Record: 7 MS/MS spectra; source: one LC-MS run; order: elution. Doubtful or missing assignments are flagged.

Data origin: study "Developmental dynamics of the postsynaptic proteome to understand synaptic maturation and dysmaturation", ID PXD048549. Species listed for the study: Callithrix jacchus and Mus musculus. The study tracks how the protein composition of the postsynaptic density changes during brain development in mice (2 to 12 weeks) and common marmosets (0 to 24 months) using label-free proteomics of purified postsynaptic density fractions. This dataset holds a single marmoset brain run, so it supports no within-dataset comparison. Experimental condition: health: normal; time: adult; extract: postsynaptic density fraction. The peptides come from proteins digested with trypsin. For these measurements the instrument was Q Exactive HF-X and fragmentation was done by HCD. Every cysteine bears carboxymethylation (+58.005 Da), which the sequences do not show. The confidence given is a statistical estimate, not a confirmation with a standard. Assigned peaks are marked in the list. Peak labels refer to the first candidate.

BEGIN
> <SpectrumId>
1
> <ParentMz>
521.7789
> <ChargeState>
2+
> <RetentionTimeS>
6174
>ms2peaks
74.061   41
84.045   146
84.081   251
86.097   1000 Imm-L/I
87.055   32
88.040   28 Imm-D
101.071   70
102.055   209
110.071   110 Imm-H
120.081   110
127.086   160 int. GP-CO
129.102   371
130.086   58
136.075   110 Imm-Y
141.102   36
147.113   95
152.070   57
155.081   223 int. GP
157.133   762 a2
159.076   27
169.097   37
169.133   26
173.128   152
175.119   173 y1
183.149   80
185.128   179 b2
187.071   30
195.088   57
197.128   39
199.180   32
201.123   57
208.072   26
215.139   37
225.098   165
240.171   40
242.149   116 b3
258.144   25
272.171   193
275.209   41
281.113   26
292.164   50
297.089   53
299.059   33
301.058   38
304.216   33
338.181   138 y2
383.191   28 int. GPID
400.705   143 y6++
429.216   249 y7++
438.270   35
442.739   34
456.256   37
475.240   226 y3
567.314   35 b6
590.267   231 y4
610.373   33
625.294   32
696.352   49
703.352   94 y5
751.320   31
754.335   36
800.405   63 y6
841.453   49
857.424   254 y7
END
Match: AIGPIDHYR via the M+1 peak
Confidence in the match: 99%

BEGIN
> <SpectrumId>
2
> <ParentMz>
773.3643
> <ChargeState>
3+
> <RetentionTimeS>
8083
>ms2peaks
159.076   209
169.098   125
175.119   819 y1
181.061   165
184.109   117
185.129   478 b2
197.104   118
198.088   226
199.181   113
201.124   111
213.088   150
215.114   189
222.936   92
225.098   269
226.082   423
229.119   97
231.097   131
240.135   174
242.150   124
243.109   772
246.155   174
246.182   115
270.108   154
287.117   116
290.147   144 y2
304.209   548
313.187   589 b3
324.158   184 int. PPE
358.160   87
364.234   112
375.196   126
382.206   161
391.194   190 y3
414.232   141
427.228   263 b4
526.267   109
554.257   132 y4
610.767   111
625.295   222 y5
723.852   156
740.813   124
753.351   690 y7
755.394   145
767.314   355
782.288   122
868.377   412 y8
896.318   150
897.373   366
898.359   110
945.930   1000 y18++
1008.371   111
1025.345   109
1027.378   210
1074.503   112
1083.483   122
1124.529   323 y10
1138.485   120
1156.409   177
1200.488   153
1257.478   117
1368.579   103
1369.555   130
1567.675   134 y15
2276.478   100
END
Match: AIQNPPEGAAEDQKDGAAYTDR via the M+1 peak
Confidence in the match: 99%

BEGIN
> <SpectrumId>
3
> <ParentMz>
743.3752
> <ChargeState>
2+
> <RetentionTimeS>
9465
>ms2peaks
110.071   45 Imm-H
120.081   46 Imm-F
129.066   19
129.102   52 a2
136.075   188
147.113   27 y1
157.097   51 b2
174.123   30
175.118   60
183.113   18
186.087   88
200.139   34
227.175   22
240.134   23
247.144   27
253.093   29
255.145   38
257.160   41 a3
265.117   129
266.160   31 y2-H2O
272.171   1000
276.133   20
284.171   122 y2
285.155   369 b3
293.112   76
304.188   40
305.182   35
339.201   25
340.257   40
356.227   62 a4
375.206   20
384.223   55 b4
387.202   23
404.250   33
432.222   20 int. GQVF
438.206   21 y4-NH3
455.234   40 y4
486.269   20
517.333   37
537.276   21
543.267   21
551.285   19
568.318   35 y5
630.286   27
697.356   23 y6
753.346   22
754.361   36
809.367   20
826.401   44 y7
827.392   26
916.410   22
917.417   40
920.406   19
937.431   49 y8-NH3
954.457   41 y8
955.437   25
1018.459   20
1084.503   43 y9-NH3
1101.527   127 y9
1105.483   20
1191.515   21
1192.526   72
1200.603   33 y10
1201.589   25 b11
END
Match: VGQVFQEELGNHK via the M+1 peak
Confidence in the match: 90%

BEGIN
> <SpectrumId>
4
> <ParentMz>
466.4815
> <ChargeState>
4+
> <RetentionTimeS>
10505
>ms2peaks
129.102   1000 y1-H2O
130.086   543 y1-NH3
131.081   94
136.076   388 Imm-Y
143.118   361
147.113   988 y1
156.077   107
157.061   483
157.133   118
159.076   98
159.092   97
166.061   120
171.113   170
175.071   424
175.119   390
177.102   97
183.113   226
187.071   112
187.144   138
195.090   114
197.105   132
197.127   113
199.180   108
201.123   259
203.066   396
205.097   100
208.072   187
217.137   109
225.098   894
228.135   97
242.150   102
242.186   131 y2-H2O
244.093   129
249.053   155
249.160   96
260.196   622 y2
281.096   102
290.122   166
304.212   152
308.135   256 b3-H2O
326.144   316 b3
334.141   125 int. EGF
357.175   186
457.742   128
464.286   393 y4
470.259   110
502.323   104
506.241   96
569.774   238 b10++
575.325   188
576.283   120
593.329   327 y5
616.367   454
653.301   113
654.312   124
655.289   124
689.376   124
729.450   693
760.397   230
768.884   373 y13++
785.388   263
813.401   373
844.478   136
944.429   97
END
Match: TSHPNYRPQGMEGFLK via the M+1 peak
Confidence in the match: 90%

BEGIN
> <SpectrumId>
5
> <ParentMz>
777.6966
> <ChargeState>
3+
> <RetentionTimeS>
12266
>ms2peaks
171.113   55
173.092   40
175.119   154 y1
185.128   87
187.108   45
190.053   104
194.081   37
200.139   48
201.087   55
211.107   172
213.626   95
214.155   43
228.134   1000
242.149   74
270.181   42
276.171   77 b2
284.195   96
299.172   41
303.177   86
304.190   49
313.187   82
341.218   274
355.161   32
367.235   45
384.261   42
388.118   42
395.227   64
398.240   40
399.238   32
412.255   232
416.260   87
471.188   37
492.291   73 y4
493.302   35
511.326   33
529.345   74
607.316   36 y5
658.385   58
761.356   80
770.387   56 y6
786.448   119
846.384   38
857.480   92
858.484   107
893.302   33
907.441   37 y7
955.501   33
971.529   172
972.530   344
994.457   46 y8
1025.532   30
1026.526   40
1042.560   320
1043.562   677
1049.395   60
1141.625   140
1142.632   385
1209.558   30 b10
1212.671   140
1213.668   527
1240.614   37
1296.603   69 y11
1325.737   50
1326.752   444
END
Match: FKLCDEQLSSQSHYDFGLR
Confidence in the match: 90%

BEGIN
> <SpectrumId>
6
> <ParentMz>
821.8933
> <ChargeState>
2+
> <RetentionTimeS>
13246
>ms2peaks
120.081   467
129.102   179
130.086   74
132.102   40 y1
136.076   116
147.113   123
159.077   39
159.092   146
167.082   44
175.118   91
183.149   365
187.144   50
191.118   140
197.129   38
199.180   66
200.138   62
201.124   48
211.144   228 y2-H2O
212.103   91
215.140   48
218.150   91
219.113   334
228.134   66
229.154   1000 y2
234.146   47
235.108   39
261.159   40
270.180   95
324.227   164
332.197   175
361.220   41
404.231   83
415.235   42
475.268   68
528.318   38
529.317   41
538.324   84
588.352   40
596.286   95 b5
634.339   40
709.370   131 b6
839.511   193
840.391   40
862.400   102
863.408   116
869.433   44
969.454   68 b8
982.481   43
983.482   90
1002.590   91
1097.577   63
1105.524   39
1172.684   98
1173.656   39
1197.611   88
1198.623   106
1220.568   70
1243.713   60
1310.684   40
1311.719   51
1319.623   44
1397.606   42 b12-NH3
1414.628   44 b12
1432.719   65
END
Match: MDIVHLMETNTEPL
Confidence in the match: 80%

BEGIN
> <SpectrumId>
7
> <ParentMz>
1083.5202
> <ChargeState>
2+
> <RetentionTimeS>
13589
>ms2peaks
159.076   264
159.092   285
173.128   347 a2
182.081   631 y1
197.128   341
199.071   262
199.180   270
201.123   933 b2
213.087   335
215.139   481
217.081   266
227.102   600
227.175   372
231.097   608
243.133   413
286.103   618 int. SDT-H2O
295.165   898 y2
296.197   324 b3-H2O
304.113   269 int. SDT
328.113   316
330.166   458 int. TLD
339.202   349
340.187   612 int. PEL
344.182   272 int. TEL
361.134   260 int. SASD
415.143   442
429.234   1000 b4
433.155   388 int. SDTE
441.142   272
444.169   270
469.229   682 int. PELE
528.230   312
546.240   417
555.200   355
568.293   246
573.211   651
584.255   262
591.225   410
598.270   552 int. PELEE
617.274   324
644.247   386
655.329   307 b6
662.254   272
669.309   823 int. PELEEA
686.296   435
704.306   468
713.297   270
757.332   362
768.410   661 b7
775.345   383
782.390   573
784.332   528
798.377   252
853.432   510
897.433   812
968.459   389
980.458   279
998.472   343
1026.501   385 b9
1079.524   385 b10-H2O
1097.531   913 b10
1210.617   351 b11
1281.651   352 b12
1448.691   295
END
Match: VTLDPELEEALASASDTELY
Confidence in the match: 99%